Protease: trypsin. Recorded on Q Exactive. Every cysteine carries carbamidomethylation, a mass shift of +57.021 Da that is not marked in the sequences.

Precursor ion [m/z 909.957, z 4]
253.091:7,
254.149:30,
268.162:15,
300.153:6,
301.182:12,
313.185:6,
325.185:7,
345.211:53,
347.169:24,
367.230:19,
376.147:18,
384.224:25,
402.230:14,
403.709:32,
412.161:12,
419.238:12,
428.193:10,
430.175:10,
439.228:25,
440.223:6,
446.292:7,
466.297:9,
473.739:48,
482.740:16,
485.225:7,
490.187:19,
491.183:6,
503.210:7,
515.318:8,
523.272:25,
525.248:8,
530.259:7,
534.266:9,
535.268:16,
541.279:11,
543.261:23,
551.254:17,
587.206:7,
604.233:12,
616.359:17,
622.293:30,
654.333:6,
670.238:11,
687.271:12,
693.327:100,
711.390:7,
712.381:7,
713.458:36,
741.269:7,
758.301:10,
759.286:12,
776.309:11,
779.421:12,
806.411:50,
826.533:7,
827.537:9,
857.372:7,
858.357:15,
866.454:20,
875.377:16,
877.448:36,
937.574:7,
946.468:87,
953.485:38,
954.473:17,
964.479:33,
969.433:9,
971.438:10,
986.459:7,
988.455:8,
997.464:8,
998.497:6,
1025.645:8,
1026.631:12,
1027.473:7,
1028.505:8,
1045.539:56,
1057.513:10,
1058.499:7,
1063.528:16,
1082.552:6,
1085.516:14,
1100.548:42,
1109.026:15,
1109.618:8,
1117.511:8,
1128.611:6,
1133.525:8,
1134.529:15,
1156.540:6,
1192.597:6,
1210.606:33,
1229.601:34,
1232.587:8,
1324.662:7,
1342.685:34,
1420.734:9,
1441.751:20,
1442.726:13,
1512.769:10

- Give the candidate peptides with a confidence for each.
  DHGLQAALASVFPIPDYNNTAVLEFSSYTLGTPK
Probability correct: 0.99

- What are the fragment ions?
    345.211 y3
  402.230 y4
  515.318 y5
  616.359 y6
  779.421 y7
  866.454 y8
  953.485 y9
  1100.548 y10
  1229.601 y11
  1342.685 y12
  1441.751 y13
  1512.769 y14
  1109.026 y20^2
  253.091 b2
  551.254 b5
  622.293 b6
  693.327 b7
  347.169 b7^2
  806.411 b8
  403.709 b8^2
  877.448 b9
  439.228 b9^2
  964.479 b10
  482.740 b10^2
  1063.528 b11
  1210.606 b12
  654.333 b13^2
  1420.734 b14
  384.224 y4-18
  1082.552 y10-18
  1324.662 y12-18
  712.381 y13-18^2
  946.468 b10-18
  473.739 b10-18^2
  1045.539 b11-18
  523.272 b11-18^2
  1192.597 b12-18
  313.185 internal LQA
  376.147 internal PDY
  490.187 internal PDYN
  604.233 internal PDYNN

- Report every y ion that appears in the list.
  y3, y4, y5, y6, y7, y8, y9, y10, y11, y12, y13, y14 and y20.

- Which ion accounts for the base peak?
  mz=693.327; ion=b7; description=the first 7 residues (DHGLQAA), charge 1+

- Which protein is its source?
  DNA-directed RNA polymerase subunit beta (rpoB, A0A0K2GAJ6), residues 50 to 83.

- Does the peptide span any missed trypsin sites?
  No.